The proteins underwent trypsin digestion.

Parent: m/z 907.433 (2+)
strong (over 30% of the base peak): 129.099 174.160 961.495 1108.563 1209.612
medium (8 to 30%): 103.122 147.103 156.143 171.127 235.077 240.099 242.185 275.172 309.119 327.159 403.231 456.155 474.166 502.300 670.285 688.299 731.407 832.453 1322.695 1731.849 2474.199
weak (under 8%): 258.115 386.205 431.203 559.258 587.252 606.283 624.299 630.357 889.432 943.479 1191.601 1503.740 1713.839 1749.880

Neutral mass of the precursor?
1812.851 Da; that is (m/z − 1.00728) times 2.

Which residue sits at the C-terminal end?
Lysine, symbol K.

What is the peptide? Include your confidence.
EQSM(+15.99)LTFETTQVQGAK
Reliability: 99%
Lower-ranked matches: none

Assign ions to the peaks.
y11 = 1209.612 | y10 = 1108.563 | y9 = 961.495 | y8 = 832.453 | b4-18 = 474.166 | y12 = 1322.695 | y4 = 403.231 | internal SM(+15.99) = 235.077 | y3 = 275.172 | b2-18 = 240.099 | y7 = 731.407 | y5 = 502.300 | b6-18 = 688.299 | y11-18 = 1191.601 | y6 = 630.357 | y4-17 = 386.205 | y9-18 = 943.479 | b5-18 = 587.252

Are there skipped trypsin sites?
Zero.

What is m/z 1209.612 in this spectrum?
m/z 1209.612 is due to y11, that is, the last 11 residues (TFETTQVQGAK), charge 1+.

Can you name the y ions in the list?
y3, y4, y5, y6, y7, y8, y9, y10, y11 and y12.